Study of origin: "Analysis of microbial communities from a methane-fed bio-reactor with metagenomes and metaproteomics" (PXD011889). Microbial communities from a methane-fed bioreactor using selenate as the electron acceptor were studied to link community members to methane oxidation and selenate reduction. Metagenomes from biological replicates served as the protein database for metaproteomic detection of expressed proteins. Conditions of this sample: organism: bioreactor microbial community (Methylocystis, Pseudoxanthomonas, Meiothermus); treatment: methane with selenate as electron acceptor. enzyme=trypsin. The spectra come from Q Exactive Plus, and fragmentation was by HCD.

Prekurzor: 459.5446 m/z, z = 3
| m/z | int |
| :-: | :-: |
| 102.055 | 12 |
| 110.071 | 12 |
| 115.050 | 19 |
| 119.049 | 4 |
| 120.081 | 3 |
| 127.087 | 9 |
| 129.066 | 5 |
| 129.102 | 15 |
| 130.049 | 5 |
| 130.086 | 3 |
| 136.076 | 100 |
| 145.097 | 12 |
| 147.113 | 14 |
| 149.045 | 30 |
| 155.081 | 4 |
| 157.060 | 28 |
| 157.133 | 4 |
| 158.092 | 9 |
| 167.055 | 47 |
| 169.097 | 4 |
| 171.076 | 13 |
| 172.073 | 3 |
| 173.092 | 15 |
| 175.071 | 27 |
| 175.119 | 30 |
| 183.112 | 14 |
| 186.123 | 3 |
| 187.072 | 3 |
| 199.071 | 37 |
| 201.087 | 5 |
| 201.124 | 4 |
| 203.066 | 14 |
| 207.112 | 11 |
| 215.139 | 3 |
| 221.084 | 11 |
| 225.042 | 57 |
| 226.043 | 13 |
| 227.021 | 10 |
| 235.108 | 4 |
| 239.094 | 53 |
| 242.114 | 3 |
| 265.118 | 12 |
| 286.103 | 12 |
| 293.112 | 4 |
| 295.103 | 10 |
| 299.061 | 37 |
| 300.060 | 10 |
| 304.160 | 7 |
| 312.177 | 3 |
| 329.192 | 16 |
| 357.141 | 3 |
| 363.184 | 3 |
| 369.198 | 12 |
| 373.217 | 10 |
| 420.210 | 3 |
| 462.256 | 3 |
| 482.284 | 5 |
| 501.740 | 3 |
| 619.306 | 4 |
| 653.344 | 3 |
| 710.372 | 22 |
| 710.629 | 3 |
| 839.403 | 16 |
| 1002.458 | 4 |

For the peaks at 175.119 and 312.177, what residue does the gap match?
The gap comes to 137.058. The residue that fits is histidine (H), residue mass 137.059.

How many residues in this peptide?
Number of residues: 13.

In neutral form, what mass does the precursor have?
1375.612 Da; that is (m/z − 1.00728) times 3.

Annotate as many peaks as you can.
imm(E) at 102.06; imm(H) at 110.07; imm(Y) at 136.08; y1-17 at 158.09; a2 at 175.07; y1 at 175.12; b2 at 203.07; b3-18 at 286.10; y2 at 312.18; b4-18 at 357.14; y3 at 369.20; y8(2+) at 420.21; y4 at 482.28; y9(2+) at 501.74; y6 at 653.34; y7 at 710.37; y8 at 839.40; y9 at 1002.46

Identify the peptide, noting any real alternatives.
1. SDTAYEGGNLGHR	99%

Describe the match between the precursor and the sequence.
From the calculated m/z, 459.5445, an error of +0.2 ppm follows.

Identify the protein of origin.
Glutamine synthetase (glnA, A0A9W6GT21, Methylocystis echinoides), residues 190 to 202.